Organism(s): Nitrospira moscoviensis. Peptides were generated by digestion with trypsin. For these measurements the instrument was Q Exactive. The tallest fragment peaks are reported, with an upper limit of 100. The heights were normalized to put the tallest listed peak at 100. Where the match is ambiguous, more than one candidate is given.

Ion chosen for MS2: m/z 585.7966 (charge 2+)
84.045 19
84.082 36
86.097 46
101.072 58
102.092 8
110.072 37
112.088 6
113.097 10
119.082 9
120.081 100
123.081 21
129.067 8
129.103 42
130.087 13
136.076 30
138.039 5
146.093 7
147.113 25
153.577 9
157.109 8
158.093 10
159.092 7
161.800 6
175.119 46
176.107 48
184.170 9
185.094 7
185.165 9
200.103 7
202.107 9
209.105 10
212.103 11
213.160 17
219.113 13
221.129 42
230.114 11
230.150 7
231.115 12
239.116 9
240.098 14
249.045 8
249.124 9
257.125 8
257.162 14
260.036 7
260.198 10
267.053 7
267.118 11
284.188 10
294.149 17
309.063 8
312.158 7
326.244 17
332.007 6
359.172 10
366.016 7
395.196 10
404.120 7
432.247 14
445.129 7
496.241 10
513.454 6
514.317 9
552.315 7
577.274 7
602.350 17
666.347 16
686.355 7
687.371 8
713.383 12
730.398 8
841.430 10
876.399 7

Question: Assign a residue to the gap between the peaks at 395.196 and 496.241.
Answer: They sit 101.045 apart, and that matches threonine (T) (residue mass 101.048).

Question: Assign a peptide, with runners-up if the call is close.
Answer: FTQQGLTTM[Oxidation]K (firm)

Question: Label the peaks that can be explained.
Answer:
84.05: imm(Q-NH3)
84.08: imm(K-NH3)
86.10: imm(L/I)
101.07: imm(Q)
120.08: imm(F)
129.10: y1-H2O
130.09: y1-NH3
147.11: y1
221.13: a2
230.15: y2-CH4SO
231.12: b2-H2O
249.12: b2
294.15: y2
359.17: b3-H2O
395.20: y3
432.25: y4-CH4SO
496.24: y4
577.27: prec-NH3++
602.35: y6-CH4SO
666.35: y6

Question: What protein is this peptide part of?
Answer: GYD family protein (NITMOv2_0430, A0A0K2G7B1), residues 10 to 19.

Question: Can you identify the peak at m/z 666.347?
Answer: The peak at m/z 666.347 belongs to y6, i.e. the last 6 residues (GLTTMK), charge 1+.